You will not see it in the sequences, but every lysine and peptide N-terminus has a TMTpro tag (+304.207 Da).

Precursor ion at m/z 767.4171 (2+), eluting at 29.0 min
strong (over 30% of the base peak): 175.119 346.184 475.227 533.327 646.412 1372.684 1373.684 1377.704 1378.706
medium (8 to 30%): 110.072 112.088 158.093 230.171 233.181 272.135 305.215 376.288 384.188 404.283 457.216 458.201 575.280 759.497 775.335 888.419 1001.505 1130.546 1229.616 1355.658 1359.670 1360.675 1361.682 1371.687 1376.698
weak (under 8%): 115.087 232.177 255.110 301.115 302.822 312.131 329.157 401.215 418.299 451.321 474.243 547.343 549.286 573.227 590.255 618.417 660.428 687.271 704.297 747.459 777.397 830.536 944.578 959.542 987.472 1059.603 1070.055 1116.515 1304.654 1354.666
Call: LEISPDSSPER
Certainty: favoured, 75%
Other candidates: LDIPTGMTPER (outside chance, 15%)
The fragments do not clearly separate these candidates.
Neutral mass: 1532.820 Da
Identified fragments for the first candidate:
175.119 y1
401.215 y3
575.280 y5
987.472 y9
1116.515 y10
418.299 b1
547.343 b2
660.428 b3
747.459 b4
959.542 b6
158.093 y1-NH3
384.188 y3-NH3
112.088 imm. R-NH3
305.215 intact tag

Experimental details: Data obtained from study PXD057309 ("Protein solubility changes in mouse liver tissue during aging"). The biological material was derived from Mus musculus. Experimental condition: run type: fraction series; material: liver; fraction: 22. The digestion used trypsin. Recorded with HCD fragmentation (instrument: Orbitrap Exploris 480).